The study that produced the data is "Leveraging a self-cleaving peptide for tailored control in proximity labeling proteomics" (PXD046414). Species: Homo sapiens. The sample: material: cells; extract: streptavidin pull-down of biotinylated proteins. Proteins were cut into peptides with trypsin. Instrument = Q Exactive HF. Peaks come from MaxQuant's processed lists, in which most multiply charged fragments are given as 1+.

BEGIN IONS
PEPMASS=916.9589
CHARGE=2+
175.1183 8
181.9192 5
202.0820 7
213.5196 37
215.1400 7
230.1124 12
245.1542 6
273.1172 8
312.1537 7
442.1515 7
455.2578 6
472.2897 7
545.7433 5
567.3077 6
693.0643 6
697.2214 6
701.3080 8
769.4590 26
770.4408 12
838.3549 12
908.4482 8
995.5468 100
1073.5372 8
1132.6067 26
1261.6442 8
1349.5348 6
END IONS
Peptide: NSAADLEHPEPSLPLSR, probability 0.99
PTMs: none
Formula: C78H125N23O28
Monoisotopic mass: 1831.9064 Da
Precursor mass error: -1.7 ppm
Species: Homo sapiens
Neutral mass: 1831.903 Da
Order not shown by the fragments: N1-S2, A4-L6, P9-E10, P11-L13, P14-S16
Peak assignments:
y1 175.1183
y4 472.2897
y7 769.4590
y9 995.5468
y10 1132.6067
y11 1261.6442
b2 202.0820
b3 273.1172
b7 701.3080
b8 838.3549
y4-17 455.2578
b5-17 442.1515
precursor-17(2+) 908.4482
SAA internal 230.1124